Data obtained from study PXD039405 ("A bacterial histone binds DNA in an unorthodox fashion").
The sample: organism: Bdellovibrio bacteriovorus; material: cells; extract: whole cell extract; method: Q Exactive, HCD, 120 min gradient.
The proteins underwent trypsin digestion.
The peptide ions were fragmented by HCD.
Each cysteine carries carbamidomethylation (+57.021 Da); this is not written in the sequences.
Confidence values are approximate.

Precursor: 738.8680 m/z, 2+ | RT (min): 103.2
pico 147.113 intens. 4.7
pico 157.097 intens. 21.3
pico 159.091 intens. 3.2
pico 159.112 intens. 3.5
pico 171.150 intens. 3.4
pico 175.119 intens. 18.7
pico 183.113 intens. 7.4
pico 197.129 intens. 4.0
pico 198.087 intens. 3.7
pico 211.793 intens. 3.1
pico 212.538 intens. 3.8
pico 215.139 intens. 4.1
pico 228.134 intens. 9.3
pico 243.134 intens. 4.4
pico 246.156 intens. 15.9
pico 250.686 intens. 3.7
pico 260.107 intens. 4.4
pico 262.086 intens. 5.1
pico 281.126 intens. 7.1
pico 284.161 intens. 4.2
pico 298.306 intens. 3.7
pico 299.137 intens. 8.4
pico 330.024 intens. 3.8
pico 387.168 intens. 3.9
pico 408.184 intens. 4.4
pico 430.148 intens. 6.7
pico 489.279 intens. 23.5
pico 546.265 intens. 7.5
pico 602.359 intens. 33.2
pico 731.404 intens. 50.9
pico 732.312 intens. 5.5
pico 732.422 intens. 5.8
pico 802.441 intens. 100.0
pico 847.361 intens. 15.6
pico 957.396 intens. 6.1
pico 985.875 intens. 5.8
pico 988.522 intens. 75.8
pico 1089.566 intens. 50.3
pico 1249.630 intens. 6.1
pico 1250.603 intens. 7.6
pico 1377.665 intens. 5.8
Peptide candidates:
1. VGACTWAELSQVR	0.99
Elemental formula: C63H101N19O20S; Intensity explained: 72%; Bond coverage: 10 of 12; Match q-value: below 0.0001; Protein match: Putative phosphodiesterase (glpQ, Q6MN75); Organism: Bdellovibrio bacteriovorus; Observed mass: 1475.721 Da; Order taken from the database: S10-V12
Fragment matches: y7 = 802.44, y8 = 988.52, y6 = 731.40, y9 = 1089.57, y5 = 602.36, y4 = 489.28, b2 = 157.10, y1 = 175.12, b3 = 228.13, y12 = 1377.67, internal-CT = 262.09, internal-EL = 243.13, internal-EL-CO = 215.14, internal-WAE = 387.17, imm W = 159.09